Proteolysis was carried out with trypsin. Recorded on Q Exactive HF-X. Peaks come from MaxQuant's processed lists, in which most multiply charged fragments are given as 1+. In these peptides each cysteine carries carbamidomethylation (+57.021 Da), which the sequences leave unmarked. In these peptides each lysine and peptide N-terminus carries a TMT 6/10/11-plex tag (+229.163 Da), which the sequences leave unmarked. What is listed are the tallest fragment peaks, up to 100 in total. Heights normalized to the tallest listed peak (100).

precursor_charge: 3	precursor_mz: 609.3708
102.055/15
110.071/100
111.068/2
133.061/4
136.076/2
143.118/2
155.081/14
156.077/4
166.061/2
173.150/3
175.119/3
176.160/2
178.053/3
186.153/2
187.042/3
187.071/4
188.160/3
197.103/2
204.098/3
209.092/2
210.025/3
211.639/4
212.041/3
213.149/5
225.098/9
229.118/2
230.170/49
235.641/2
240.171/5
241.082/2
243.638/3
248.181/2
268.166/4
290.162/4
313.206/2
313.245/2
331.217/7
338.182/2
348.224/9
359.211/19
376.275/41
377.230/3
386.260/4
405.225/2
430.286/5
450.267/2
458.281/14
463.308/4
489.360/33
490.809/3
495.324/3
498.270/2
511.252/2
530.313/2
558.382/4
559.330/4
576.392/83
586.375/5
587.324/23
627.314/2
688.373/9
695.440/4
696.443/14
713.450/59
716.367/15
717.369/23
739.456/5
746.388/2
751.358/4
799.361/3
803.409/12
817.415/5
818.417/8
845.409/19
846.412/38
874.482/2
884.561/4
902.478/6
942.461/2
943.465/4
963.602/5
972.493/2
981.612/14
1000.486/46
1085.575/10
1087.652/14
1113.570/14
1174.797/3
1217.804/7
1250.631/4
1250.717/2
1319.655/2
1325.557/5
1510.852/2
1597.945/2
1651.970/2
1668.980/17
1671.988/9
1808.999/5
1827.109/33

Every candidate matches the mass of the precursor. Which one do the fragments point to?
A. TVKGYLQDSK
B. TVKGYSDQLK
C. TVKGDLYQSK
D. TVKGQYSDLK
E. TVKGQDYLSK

TVKGQDYLSK, option E.

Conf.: 99%
Explained peaks: {"136.076": "Y immonium", "230.170": "cleaved tag", "331.217": "b1", "376.275": "y1", "430.286": "b2", "463.308": "y2", "558.382": "y3-18", "576.392": "y3", "739.456": "y4", "1087.652": "b6", "1250.717": "b7"}